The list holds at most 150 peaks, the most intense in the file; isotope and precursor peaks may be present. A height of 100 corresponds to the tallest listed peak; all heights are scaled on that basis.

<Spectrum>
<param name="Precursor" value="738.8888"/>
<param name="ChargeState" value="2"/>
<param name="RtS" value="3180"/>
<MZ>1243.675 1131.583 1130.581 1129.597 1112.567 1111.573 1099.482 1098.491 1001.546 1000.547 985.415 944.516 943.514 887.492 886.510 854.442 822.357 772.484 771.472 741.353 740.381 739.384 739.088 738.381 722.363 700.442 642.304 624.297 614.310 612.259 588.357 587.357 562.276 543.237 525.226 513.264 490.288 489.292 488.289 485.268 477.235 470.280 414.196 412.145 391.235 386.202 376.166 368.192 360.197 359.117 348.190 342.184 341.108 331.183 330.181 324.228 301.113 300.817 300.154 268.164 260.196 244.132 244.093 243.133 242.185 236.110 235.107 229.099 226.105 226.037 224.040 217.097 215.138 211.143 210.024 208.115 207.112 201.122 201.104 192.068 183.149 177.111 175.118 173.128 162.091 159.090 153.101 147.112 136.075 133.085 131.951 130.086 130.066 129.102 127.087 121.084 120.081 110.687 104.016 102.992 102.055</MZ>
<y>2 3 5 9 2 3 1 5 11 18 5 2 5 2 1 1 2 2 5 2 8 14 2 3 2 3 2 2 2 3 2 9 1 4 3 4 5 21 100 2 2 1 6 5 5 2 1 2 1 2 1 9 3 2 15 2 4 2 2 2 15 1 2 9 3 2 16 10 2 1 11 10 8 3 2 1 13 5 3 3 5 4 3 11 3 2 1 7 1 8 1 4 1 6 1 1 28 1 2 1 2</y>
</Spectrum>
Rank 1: FSLEGGDALVPMLK, probability 99%
Mods: none
Chemical formula: C67H109N15O20S
Theoretical neutral mass: 1475.7694 Da
Precursor mass error: -4.3 ppm
Matched intensity: 69%
Bonds covered: 12 of 13
Precursor neutral mass: 1475.763 Da
Stretches of unproven order: F1-S2
Peak identities: 102.055 -> immonium E, 120.081 -> immonium F, 121.084 -> immonium F+i, 129.102 -> y(1)-H2O, 130.086 -> y(1)-NH3, 147.112 -> y(1), 173.128 -> SL-CO internal, 201.104 -> PM-CO internal, 201.122 -> SL internal, 207.112 -> a(2), 208.115 -> a(2)+i, 215.138 -> LE-CO internal, 217.097 -> b(2)-H2O, 229.099 -> PM internal, 235.107 -> b(2), 236.110 -> b(2)+i, 242.185 -> y(2)-H2O, 243.133 -> LE internal, 244.093 -> EGG internal, 260.196 -> y(2), 300.154 -> LEG internal, 301.113 -> GGDA internal, 330.181 -> b(3)-H2O, 331.183 -> b(3)-H2O+i, 342.184 -> PML internal, 348.190 -> b(3), 359.117 -> EGGD internal, 391.235 -> y(3), 470.280 -> y(4)-H2O, 477.235 -> b(4), 488.289 -> y(4), 489.292 -> y(4)+i, 587.357 -> y(5), 588.357 -> y(5)+i, 700.442 -> y(6), 771.472 -> y(7), 886.510 -> y(8), 943.514 -> y(9), 944.516 -> y(9)+i, 1000.547 -> y(10), 1001.546 -> y(10)+i, 1111.573 -> y(11)-H2O, 1112.567 -> y(11)-H2O+i, 1129.597 -> y(11)

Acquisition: Digestion was done with trypsin. Run on Q Exactive HF.